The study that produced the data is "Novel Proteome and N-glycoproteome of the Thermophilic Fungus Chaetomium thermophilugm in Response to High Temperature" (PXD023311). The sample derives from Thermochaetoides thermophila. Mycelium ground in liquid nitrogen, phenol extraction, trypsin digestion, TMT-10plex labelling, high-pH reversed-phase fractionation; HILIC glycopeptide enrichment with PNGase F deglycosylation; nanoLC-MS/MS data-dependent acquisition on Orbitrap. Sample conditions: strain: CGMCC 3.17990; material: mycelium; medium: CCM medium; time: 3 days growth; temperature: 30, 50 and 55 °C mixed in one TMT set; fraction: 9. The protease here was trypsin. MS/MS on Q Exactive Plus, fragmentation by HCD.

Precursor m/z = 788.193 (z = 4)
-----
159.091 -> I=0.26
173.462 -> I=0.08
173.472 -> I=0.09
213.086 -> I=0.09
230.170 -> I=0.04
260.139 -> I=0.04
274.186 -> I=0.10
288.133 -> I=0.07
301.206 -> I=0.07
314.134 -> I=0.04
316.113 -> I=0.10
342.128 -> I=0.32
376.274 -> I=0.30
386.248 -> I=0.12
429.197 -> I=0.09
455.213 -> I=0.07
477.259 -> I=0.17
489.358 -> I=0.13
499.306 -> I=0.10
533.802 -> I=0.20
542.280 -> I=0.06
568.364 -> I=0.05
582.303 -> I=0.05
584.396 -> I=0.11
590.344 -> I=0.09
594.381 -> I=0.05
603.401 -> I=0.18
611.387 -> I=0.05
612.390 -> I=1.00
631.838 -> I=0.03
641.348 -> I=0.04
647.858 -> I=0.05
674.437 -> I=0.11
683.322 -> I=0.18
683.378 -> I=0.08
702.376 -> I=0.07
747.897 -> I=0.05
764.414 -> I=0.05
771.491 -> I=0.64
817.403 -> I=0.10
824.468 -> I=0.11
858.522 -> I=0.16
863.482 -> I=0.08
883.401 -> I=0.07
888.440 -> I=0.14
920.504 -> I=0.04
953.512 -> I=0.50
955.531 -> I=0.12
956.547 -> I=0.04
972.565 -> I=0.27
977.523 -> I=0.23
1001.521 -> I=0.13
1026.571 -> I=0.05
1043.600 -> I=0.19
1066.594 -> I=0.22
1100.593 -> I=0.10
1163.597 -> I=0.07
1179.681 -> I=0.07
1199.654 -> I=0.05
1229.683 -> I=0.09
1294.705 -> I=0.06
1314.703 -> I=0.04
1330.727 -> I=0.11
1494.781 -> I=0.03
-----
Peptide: (+229.16)-APTIPDELLDAEILVTWANSPANLK(+229.16)
How sure: very high
Mods: a TMT 6/10/11-plex tag on the N-terminus and a TMT 6/10/11-plex tag on K25
Chemical formula: C138[13C]8H235N31[15N]2O43
Backbone bonds with an ion: 19 of 24
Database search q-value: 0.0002
Species: Chaetomium thermophilum
What each peak is: 159.091: immonium W, 213.086: internal-PD, 230.170: tag ion, 260.139: internal-TW-CO, 288.133: internal-TW, 301.206: b(1), 316.113: internal-DAE, 342.128: internal-PDE, 376.274: y(1), 386.248: y(5)++, 429.197: internal-LDAE, 455.213: internal-IPDE, 489.358: y(2), 499.306: b(3), 584.396: a(4), 594.381: b(4)-H2O, 603.401: y(3), 612.390: b(4), 674.437: y(4), 683.322: internal-PDELLD, 771.491: y(5), 824.468: b(6), 858.522: y(6), 953.512: b(7), 955.531: y(7)-NH3, 972.565: y(7), 977.523: y(16)-NH3++, 1026.571: y(8)-NH3, 1043.600: y(8), 1066.594: b(8), 1179.681: b(9), 1229.683: y(9), 1294.705: b(10), 1330.727: y(10), 1494.781: b(12)
Likely interfering peptide: (+229.16)-NFATTVGGWVVLADALEDVR [z=3] - 274.186: y(2), 702.376: y(6), 764.414: b(5), 817.403: y(7), 863.482: b(6), 888.440: y(8), 920.504: b(7), 1001.521: y(9), 1100.593: y(10), 1163.597: b(9), 1199.654: y(11)